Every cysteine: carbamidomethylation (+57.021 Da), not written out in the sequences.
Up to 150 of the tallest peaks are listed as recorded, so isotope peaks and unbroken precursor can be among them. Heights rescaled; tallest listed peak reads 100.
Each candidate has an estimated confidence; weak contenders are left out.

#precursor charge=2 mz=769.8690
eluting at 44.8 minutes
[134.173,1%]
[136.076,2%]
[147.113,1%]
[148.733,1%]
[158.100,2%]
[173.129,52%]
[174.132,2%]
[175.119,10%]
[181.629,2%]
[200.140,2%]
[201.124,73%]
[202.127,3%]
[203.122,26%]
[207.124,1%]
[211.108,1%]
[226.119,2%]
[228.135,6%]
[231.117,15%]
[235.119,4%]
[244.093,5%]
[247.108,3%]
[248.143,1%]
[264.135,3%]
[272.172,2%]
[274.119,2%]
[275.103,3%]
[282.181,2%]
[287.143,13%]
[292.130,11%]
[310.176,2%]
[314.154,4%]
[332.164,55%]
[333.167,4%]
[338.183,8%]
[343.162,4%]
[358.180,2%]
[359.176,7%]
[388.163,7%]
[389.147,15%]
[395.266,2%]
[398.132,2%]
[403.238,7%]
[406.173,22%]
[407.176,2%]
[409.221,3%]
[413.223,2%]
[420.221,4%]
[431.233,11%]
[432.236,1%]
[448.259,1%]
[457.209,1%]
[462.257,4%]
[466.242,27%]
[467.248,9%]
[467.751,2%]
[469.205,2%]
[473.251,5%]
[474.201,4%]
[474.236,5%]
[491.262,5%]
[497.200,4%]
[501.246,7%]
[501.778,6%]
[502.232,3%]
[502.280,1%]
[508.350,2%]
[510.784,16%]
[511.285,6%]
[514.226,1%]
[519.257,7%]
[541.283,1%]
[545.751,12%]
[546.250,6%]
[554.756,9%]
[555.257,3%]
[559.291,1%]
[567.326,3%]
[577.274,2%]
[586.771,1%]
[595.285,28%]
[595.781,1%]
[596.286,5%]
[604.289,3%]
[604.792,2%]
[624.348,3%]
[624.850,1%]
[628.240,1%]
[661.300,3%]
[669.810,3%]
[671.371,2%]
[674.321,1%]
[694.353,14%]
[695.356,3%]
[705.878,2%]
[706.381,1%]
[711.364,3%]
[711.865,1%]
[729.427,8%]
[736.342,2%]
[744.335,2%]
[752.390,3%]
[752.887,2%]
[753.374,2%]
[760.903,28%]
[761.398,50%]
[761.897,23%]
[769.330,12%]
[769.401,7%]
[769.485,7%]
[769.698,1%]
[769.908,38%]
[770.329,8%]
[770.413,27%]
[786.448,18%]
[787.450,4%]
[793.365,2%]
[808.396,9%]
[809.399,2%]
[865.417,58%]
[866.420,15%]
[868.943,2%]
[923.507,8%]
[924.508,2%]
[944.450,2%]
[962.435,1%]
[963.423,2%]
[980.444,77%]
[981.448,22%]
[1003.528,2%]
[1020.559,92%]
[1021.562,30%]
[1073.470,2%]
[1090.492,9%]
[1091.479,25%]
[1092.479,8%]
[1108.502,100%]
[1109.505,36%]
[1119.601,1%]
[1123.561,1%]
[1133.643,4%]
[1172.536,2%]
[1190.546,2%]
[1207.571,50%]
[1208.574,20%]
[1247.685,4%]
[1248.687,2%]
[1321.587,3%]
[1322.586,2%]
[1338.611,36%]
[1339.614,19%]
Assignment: TVMVQDGNVEGAYR (confidence 0.99)
Calculated mass: 1537.7195 Da | Explained intensity: 60% | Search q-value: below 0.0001 | Protein match: 28S ribosomal protein S21 (LOC100762230, G3H2V9) | Location: 11-24 | Taxon: Cricetulus griseus | Measured neutral mass: 1537.723 Da | Order not fixed by the main ion series: T1-V2
Matched peaks: 136.076 immonium Y | 173.129 a2 | 174.132 a2 isotope | 175.119 y1 | 200.140 internal-VQ-CO | 201.124 b2 | 202.127 b2 isotope | 203.122 internal-VM-CO | 228.135 internal-VQ | 231.117 internal-VM | 244.093 internal-QD | 314.154 b3-H2O | 332.164 b3 | 333.167 b3 isotope | 338.183 y2 | 343.162 internal-VQD | 359.176 internal-MVQ | 403.238 a4 | 409.221 y3 | 413.223 b4-H2O | 431.233 b4 | 432.236 b4 isotope | 466.242 y4 | 467.248 y4 isotope | 474.201 internal-MVQD | 541.283 b5-H2O | 545.751 y10-H2O++ | 546.250 y10-H2O++ isotope | 554.756 y10++ | 555.257 y10++ isotope | 559.291 b5 | 577.274 y5-H2O | 595.285 y5 | 596.286 y5 isotope | 604.289 y11++ | 604.792 y11++ isotope | 661.300 y12-NH3++ | 669.810 y12++ | 674.321 b6 | 694.353 y6 | 695.356 y6 isotope | 808.396 y7 | 809.399 y7 isotope | 865.417 y8 | 866.420 y8 isotope | 944.450 b9 | 962.435 y9-H2O | 963.423 y9-NH3 | 980.444 y9 | 981.448 y9 isotope | 1090.492 y10-H2O | 1091.479 y10-NH3 | 1092.479 y10-NH3 isotope | 1108.502 y10 | 1109.505 y10 isotope | 1190.546 y11-NH3 | 1207.571 y11 | 1208.574 y11 isotope | 1321.587 y12-NH3 | 1322.586 y12-NH3 isotope | 1338.611 y12 | 1339.614 y12 isotope
Looks chimeric with: QYNIPHGPIVGSTR (2+), giving 292.130 b2 | 406.173 b3 | 420.221 y4 | 519.257 b4 | 729.427 y7 | 753.374 b6 | 786.448 y8 | 923.507 y9 | 1020.559 y10 | 1119.601 b10 | 1133.643 y11 | 1247.685 y12

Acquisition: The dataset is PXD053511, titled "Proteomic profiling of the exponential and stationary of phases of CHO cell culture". Sampled organism(s): Cricetulus griseus. Experimental condition: strain: CHO-K1GS (non-antibody producing); material: cell pellet; medium: CD FortiCHO with 4 mM L-glutamine; treatment: cycloheximide before harvest; dose: 100 µg/ml for 5 min; time: 96 h (exponential phase). Protein digestion was performed with trypsin. Fragment spectra were generated by HCD and measured on Orbitrap Eclipse.